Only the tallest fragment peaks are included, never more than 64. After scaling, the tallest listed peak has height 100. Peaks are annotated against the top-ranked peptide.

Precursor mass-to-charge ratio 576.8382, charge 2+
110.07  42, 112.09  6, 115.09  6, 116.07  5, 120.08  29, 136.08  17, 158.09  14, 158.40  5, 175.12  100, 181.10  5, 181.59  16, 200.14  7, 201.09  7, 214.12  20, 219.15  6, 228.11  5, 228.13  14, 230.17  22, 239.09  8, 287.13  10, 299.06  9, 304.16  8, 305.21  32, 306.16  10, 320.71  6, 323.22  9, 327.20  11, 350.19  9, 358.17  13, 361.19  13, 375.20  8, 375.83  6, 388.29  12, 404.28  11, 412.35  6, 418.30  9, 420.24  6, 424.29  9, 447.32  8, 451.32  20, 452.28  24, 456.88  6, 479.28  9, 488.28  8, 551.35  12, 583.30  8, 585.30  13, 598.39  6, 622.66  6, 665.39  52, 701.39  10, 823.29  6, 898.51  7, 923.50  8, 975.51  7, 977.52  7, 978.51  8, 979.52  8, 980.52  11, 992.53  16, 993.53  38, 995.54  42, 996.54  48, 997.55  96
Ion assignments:
m/z 112.09: R-NH3 immonium
m/z 120.08: F immonium
m/z 158.09: y1-NH3+
m/z 175.12: y1+
m/z 287.13: y2-NH3+
m/z 304.16: y2+
m/z 305.21: cleaved tag
m/z 327.20: internal-VNI
m/z 358.17: y3-NH3+
m/z 375.20: y3+
m/z 424.29: a1+
m/z 452.28: b1+
m/z 488.28: y4+
m/z 551.35: b2+
m/z 585.30: y5-NH3+
m/z 665.39: b3+
m/z 701.39: y6+
Peptide: [TMTpro]-FVNIAER
Assignment confidence: 99%
Formula: C46[13C]7H86N12[15N]2O14
Precursor error: -0.4 ppm
Matched intensity: 35%
Bonds covered: 6 of 6
From protein: Lysine-specific demethylase 4A (Kdm4a, Q8BW72)
Location: 807-813
Order not fixed by the main ion series: none

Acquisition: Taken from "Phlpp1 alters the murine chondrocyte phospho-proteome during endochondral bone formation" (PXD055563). The specimen is from Mus musculus. The sample: material: chondrocytes; extract: total protein (unenriched); fraction: 09. Cleaved with trypsin. The mass spectrometer used for acquisition was Orbitrap Fusion Lumos.